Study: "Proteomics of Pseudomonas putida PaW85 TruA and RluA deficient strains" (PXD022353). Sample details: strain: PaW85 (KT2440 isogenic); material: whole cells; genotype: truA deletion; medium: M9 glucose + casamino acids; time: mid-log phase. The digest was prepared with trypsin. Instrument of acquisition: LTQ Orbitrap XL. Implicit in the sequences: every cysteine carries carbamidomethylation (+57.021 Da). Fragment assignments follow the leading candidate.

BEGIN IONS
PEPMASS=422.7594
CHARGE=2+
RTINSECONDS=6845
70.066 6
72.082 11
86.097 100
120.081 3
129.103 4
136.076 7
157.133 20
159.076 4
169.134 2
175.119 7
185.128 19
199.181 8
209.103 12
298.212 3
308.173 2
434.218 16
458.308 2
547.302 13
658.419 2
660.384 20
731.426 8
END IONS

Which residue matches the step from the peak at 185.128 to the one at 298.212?
That is a gap of 113.084, so it matches leucine or isoleucine (L/I) (residue mass 113.084).

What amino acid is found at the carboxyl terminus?
Arginine, symbol R.

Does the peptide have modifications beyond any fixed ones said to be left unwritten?
None.

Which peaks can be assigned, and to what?
175.119 y1 +R, 434.218 y3 +MQ, 547.302 y4 +I, 660.384 y5 +L, 731.426 y6 +A, 185.128 b2 +LA, 298.212 b3 +L, 157.133 a2, 86.097 imm(L/I)

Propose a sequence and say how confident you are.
{"LALIMQR": "90%"}

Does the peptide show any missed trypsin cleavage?
There are none.

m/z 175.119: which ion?
The peak at m/z 175.119 is assigned to y1, which represents the last residue (R), charge 1+.

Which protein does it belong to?
Transcriptional regulator, tetR family (PP_3300, Q88HQ3), residues 73 to 79.

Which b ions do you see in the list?
b2 and b3.